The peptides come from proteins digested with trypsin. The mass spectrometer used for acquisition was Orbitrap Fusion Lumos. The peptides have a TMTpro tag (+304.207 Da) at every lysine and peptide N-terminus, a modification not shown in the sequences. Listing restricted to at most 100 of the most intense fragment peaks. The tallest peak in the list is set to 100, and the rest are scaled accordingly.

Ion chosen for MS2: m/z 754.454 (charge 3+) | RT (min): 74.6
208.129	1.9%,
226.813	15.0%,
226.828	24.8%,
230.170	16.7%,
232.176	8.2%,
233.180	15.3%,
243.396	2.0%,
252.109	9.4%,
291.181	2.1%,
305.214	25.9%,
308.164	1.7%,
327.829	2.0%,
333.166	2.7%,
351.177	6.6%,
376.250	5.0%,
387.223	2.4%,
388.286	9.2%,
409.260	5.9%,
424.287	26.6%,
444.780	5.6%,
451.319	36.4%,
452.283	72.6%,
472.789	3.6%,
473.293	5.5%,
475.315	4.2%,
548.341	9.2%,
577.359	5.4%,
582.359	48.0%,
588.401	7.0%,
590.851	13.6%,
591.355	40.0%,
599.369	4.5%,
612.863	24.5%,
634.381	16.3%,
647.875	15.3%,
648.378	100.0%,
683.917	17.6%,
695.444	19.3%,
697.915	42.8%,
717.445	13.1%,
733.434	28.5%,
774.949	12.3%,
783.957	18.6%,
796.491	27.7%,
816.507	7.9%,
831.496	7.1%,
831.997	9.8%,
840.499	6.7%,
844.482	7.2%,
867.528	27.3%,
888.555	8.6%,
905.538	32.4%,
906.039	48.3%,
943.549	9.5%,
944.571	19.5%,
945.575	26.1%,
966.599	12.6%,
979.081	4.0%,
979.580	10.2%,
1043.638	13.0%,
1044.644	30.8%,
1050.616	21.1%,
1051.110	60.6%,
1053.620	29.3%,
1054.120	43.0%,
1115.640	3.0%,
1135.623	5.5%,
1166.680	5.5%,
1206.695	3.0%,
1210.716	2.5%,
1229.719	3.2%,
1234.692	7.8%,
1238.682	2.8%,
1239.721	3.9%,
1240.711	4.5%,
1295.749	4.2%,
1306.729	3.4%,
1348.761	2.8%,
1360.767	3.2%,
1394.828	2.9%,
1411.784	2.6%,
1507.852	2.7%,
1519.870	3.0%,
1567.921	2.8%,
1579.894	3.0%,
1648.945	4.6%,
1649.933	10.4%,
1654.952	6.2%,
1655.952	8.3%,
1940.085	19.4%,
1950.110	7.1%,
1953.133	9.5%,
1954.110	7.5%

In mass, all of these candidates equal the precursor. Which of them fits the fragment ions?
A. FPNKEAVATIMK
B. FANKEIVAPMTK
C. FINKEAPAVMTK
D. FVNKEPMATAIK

FPNKEAVATIMK, candidate A. Matching b and y ions: 18 for A, 4 for B, 4 for C and 4 for D.

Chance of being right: 99%
Fragment assignments:
b6^2 648.378
b1 452.283
y11^2+i 906.039
y2 582.359
b7^2 697.915
y1 451.319
y11^2 905.538
b8^2 733.434
y4 796.491
y5 867.528
a1 424.287
tag ion 305.214
b5^2 612.863
y3 695.444
b9^2 783.957
y6 966.599
b9-H2O^2 774.949
b10-NH3^2 831.997
internal-PNKEAV 943.549
b4^2 548.341
internal-PNKEA 844.482
b10-H2O^2 831.496
b10^2 840.499
y8 1166.680
b6 1295.749
b7 1394.828